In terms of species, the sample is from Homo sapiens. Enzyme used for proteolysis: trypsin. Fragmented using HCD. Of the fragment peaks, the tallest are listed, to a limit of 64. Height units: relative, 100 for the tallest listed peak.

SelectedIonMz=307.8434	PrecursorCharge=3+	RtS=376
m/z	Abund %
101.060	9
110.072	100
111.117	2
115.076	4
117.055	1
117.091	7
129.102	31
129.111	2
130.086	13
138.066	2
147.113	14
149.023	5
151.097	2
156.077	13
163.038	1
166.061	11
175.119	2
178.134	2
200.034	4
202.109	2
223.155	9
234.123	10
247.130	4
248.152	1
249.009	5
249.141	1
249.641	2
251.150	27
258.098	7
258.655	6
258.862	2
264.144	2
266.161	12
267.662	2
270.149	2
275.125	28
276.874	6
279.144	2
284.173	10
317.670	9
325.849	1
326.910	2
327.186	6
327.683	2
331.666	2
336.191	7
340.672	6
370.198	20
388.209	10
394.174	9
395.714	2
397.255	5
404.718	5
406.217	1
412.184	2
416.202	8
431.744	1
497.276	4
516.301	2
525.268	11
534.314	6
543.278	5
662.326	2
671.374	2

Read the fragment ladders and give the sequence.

A precursor at m/z 307.8434 with charge 3+ means a neutral mass of 920.508 Da.

The y series is read from the C-terminus and starts from water plus a proton (19.018):
y1 147.113: +128.095 = K
y2 284.173: +137.060 = H
y3 397.255: +113.082 = L/I
y4 534.314: +137.059 = H
y5 671.374: +137.060 = H
Gap between the last y ion and the whole peptide (MH+): 250.14 = a gap (could be H + L/I, in either order)

For the b series, read from the N-terminus and start from a proton (1.007):
b2 251.150: +250.143 = a gap (could be H + L/I, in either order)
b3 388.209: +137.059 = H
b4 525.268: +137.059 = H
From the final b ion to the whole peptide (MH+ minus water): 378.24 = a gap that this step does not resolve

The steps fix <gap 250.143>HHLHK, where a mass stands for residues that they leave open. Leu and Ile weigh the same, so both are written L.

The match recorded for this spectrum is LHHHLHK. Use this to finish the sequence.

The gap of 250.143 is LH, calculated 250.143.
Peptide mass: 920.509 Da (calculated).

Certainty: 99%
Peak annotations: 147.113 y1, 284.173 y2, 397.255 y3, 534.314 y4, 267.662 y4++, 671.374 y5, 336.191 y5++, 404.718 y6++, 270.149 y6+++, 251.150 b2, 388.209 b3, 525.268 b4, 129.102 y1-H2O, 130.086 y1-NH3, 266.161 y2-H2O, 516.301 y4-H2O, 370.198 b3-H2O, 223.155 a2, 497.276 a4, 247.130 HH-CO internal, 275.125 HH internal, 412.184 HHH internal, 110.072 imm(H)